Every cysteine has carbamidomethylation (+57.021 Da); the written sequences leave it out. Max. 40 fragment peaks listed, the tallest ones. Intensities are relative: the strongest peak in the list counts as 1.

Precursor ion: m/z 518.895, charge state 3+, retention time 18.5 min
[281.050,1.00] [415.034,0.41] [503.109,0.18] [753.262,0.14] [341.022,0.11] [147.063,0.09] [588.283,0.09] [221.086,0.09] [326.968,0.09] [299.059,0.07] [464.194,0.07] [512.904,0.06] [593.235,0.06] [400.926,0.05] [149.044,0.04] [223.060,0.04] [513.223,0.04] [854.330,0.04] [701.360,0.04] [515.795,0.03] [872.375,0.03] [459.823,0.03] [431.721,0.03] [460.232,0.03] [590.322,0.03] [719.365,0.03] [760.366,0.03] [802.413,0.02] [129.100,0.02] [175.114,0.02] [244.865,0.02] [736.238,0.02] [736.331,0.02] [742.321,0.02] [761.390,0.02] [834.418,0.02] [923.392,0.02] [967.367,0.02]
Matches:
1. KEMAQLTCECER	good
Formula: C60H103N19O23S3; Calculated monoisotopic mass: 1553.6636 Da; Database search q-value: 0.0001; Protein: Galactokinase (CEY00_Acc33054, A0A2R6P485); Residues: 192-203
Explained peaks: 464.194 [y3 +CER] | 593.235 [y4 +E] | 753.262 [y5 +C] | 588.283 [b5] | 701.360 [b6 +L] | 802.413 [b7 +T] | 736.238 [y5-NH3] | 513.223 [precursor-NH3 3+]

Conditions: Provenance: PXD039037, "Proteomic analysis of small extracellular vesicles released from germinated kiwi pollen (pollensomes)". The sample was taken from Actinidia chinensis. Recorded for this sample: material: extracellular vesicles from pollen; treatment: germinated pollen; medium: germination medium (10% sucrose, boric acid, calcium nitrate). The digestion used trypsin. The mass spectrometer was TripleTOF 6600.